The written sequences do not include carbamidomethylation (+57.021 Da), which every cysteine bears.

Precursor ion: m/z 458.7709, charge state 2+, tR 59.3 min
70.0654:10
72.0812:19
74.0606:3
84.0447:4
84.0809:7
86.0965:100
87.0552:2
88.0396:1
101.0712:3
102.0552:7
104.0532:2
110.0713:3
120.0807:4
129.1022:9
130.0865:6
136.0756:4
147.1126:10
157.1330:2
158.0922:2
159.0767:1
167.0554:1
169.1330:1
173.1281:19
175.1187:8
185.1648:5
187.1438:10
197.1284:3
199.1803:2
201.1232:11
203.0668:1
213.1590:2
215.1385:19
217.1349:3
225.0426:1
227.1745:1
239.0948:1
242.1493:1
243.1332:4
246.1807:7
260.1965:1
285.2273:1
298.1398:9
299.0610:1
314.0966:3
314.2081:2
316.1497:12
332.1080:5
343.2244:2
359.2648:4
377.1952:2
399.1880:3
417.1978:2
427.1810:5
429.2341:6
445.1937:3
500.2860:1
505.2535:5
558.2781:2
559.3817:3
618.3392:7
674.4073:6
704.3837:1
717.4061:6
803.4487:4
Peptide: LEDSLLVK
Confidence: high
PTMs: none | Elemental formula: C41H73N9O14 | Explained intensity: 75% | Bond coverage: 7 of 7 | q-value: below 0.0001 | From protein: T-complex protein 1 subunit epsilon (G4VF75) | Observed mass: 915.527 Da | Order taken from the database: none
Peak labels: 86.0965 is imm. L/I, 173.1281 is int(SL-CO), 72.0812 is imm. V, 215.1385 is a2, 316.1497 is int(DSL), 201.1232 is int(SL), 147.1126 is y1, 129.1022 is y1-H2O, 298.1398 is int(DSL-H2O), 246.1807 is y2, 84.0809 is imm. K-NH3, 102.0552 is imm. E, 674.4073 is y6, 429.2341 is int(DSLL), 130.0865 is y1-NH3, 332.1080 is int(EDS), 427.1810 is b4-H2O, 185.1648 is int(LV-CO), 243.1332 is b2, 84.0447 is imm. E-H2O, 359.2648 is y3, 803.4487 is y7, 314.0966 is int(EDS-H2O), 445.1937 is b4, 559.3817 is y5, 314.2081 is int(SLL), 558.2781 is b5, 417.1978 is a4, 199.1803 is int(LL-CO), 213.1590 is int(LV), 227.1745 is int(LL), 88.0396 is imm. D, 203.0668 is int(DS)

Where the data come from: The origin of the sample is Schistosoma mansoni. enzyme=trypsin.